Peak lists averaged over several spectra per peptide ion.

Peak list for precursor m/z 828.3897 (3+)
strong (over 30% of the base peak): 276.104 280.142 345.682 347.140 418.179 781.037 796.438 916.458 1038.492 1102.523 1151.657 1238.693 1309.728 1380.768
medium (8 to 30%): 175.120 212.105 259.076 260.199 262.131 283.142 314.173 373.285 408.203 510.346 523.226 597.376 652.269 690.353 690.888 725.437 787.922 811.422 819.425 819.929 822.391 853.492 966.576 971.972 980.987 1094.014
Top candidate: AAHQDEPQFGAQSTPLDERTER [90%]
PTMs: none | Molecular formula: C103H159N33O39 | Monoisotopic mass: 2482.1473 Da | Explained intensity: 36% | Order taken from the database: P7-D17, E18-E21
Peak identities: y1 = 175.120 | b3-H2O = 262.131 | b3 = 280.142 | y5²⁺ = 345.682 | b4 = 408.203 | b5 = 523.226 | b6 = 652.269 | y5 = 690.353 | y20³⁺ = 781.037 | p-H2O³⁺ = 822.391 | y16²⁺ = 916.458 | y17-H2O²⁺ = 971.972 | y17²⁺ = 980.987 | y18²⁺ = 1038.492 | y19-NH3²⁺ = 1094.014 | y19²⁺ = 1102.523

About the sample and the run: Biological source: Escherichia coli. Peptides were fragmented with HCD.